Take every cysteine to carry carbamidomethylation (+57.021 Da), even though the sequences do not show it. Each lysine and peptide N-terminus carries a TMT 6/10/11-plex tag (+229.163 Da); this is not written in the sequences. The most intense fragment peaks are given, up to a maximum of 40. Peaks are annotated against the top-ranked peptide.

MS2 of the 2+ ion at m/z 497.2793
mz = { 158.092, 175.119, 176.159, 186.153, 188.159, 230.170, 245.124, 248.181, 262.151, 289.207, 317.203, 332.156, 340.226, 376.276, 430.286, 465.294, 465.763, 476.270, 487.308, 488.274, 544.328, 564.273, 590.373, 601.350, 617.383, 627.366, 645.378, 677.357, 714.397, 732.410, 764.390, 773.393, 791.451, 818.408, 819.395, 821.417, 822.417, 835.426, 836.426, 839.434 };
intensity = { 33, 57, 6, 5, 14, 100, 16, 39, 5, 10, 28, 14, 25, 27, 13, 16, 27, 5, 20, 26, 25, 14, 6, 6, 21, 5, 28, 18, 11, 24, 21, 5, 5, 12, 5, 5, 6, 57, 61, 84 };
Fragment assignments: 175.12: y(1) +R | 262.15: y(2) +S | 564.27: y(6) | 677.36: y(7) +L | 317.20: b(1) +S | 430.29: b(2) +L | 487.31: b(3) +G | 544.33: b(4) +G | 645.38: b(5) +T | 732.41: b(6) +S | 158.09: y(1)-NH3 | 245.12: y(2)-NH3 | 332.16: y(3)-NH3 | 627.37: b(5)-H2O | 714.40: b(6)-H2O | 289.21: a(1) | 617.38: a(5) | 488.27: prec-H2O^2 | 230.17: cleaved tag
Proposed peptide: SLGGTSSR [confident, 99%]
Modifications: only the fixed ones | Calculated monoisotopic mass: 992.5454 Da | Explained intensity: 52% | Protein: Leucine-rich repeat flightless-interacting protein 1 (LRRFIP1, Q32MZ4) | Protein positions: 110-117 | Species: Homo sapiens

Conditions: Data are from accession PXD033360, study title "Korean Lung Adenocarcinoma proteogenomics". Sample source (organism): Homo sapiens. Sample details: material: lung tissue; clinical group: never-smoker lung adenocarcinoma without EGFR or ALK alteration; extract: tryptic peptides, high-pH reversed-phase fraction, global proteome; fraction: 15. Digestion: trypsin. Note that the data were acquired on Q Exactive with HCD fragmentation.